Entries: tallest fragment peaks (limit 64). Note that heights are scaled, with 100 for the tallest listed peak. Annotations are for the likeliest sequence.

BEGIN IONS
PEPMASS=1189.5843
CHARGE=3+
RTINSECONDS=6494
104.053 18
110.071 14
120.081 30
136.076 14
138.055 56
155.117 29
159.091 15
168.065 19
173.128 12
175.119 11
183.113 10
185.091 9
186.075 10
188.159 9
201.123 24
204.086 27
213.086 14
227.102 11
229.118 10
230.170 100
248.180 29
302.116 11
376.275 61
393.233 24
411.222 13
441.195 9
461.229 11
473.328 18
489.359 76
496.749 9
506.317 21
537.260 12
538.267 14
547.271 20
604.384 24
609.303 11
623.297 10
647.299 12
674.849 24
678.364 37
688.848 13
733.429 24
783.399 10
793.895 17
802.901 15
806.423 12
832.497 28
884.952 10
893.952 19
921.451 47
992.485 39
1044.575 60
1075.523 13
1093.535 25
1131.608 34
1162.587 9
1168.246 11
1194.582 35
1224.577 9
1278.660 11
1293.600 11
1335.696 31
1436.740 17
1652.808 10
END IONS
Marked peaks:
m/z 104.05: immonium M
m/z 120.08: immonium F
m/z 136.08: immonium Y
m/z 173.13: internal SI-CO
m/z 183.11: internal SI-H2O
m/z 185.09: internal SP
m/z 201.12: internal SI
m/z 213.09: internal PD
m/z 229.12: internal LD
m/z 230.17: cleaved tag
m/z 376.28: y1
m/z 393.23: b1
m/z 441.20: internal PDVE
m/z 489.36: y2
m/z 506.32: b2
m/z 604.38: y3
m/z 678.36: b4
m/z 733.43: y4
m/z 806.42: b5
m/z 832.50: y5
m/z 921.45: b6
m/z 992.49: b7
m/z 1044.58: y7
m/z 1075.52: b8-H2O
m/z 1093.54: b8
m/z 1131.61: y8
m/z 1168.25: precursor-CH4SO(3+)
m/z 1224.58: b9
m/z 1293.60: b10-H2O
m/z 1335.70: y10
m/z 1436.74: y11
m/z 1652.81: b13
Candidate: [TMT6plex]-YLGDQDATMSILDISMM[Oxidation]TGFSPDVEDLK[TMT6plex], probability 0.50; [TMT6plex]-YLGDQDATMSILDISM[Oxidation]MTGFSPDVEDLK[TMT6plex], probability 0.50
Protein match: Complement C3 (C3, Q2UVX4)
Organism: Bos taurus

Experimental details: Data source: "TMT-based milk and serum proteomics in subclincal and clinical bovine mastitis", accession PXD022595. Organism of origin: Bos taurus. Recorded for this sample: material: serum. Protease for the digest: trypsin. Spectrometer: Q Exactive.